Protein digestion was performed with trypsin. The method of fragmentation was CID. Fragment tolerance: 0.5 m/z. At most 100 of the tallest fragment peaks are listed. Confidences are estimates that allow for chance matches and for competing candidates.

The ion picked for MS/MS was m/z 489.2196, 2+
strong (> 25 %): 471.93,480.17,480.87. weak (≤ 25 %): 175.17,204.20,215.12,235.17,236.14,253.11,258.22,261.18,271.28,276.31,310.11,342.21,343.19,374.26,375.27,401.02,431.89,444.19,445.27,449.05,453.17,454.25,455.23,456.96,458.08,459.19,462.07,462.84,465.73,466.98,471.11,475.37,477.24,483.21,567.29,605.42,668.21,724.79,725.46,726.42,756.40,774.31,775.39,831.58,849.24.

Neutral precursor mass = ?
976.425 Da; that is (m/z − 1.00728) times 2.

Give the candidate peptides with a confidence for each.
DHGTSFEGK
Match confidence: 0.99

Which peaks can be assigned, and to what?
y2 (204.20) | b2 (253.11) | b3 (310.11) | y8++ (431.89) | y5 (567.29) | y6 (668.21) | y7 (725.46) | y7 M+1 (726.42) | b7-H2O (756.40) | b7 (774.31) | b7 M+1 (775.39)

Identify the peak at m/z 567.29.
It is y5 at m/z 567.29: the last 5 residues (SFEGK), charge 1+.

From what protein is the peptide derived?
Glutamate dehydrogenase (SAMN02745229_00606, A0A1M5TS11, Butyrivibrio fibrisolvens), residues 223 to 231.

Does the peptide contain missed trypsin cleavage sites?
Zero.

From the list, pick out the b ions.
b2, b3 and b7.